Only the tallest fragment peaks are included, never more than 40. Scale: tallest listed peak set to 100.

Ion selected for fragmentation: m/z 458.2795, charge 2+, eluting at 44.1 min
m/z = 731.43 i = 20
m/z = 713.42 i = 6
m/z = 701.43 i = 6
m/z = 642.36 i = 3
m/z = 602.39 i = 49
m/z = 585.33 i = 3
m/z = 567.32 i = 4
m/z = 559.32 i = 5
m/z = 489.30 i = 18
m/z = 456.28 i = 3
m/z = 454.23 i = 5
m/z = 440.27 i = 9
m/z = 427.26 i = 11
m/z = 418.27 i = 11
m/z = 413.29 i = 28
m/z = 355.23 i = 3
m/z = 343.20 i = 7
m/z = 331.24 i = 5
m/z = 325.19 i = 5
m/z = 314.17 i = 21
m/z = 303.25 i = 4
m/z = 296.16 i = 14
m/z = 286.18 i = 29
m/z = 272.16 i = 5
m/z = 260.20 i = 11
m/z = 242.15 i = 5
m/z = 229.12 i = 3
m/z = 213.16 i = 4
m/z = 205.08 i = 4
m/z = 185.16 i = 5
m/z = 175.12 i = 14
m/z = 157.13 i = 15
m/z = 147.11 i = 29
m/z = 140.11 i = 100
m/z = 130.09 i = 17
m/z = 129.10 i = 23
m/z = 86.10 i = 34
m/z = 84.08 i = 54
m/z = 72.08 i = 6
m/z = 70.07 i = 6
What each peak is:
| m/z | ion |
|---|---|
| 147.11 | y1+ |
| 260.20 | y2+ |
| 331.24 | y3+ |
| 418.27 | y4+ |
| 489.30 | y5+ |
| 602.39 | y6+ |
| 731.43 | y7+ |
| 314.17 | b2+ |
| 427.26 | b3+ |
| 585.33 | b5+ |
| 129.10 | y1-H2O+ |
| 130.09 | y1-NH3+ |
| 713.42 | y7-H2O+ |
| 296.16 | b2-H2O+ |
| 567.32 | b5-H2O+ |
| 157.13 | a1+ |
| 286.18 | a2+ |
| 272.16 | internal LAS |
| 343.20 | internal LASA |
| 84.08 | imm(K-NH3) |
| 86.10 | imm(L/I) |
Likeliest peptide: K[Propionyl]ELASALK
Confidence: 70%
Not ruled out: [Propionyl]-KELASALK, 20%
The fragments leave the site open.

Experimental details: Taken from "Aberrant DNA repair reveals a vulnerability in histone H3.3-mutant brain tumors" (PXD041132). The sample comes from Homo sapiens. Conditions of this sample: strain: U2OS; material: cells (histone gel bands from total extract). The peptides come from proteins digested with trypsin. Which instrument and fragmentation? Q Exactive HF and HCD.